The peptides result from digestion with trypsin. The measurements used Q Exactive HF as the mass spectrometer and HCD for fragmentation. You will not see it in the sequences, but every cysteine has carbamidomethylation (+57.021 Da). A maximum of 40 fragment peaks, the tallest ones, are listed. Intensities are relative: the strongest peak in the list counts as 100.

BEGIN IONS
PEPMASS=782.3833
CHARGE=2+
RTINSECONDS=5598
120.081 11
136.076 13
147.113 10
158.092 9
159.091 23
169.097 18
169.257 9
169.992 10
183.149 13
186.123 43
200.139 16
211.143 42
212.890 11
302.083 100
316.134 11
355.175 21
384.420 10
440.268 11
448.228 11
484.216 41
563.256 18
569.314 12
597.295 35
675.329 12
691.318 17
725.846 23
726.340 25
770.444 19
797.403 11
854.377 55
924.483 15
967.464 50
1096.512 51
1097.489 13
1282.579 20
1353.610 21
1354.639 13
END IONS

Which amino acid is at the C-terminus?
Residue: arginine (R).

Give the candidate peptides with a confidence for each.
IPAWELYQDICR (prob. 99%)

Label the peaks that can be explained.
448.228 y3 +ICR | 563.256 y4 +D | 691.318 y5 +Q | 854.377 y6 +Y | 967.464 y7 +L | 1096.512 y8 +E | 1282.579 y9 +W | 1353.610 y10 +A | 725.846 y11(2+) +P | 211.143 b2 +IP | 597.295 b5 +AWE | 158.092 y1-NH3 | 183.149 a2 | 169.097 internal-PA | 355.175 internal-PAW | 484.216 internal-PAWE | 136.076 immonium Y | 159.091 immonium W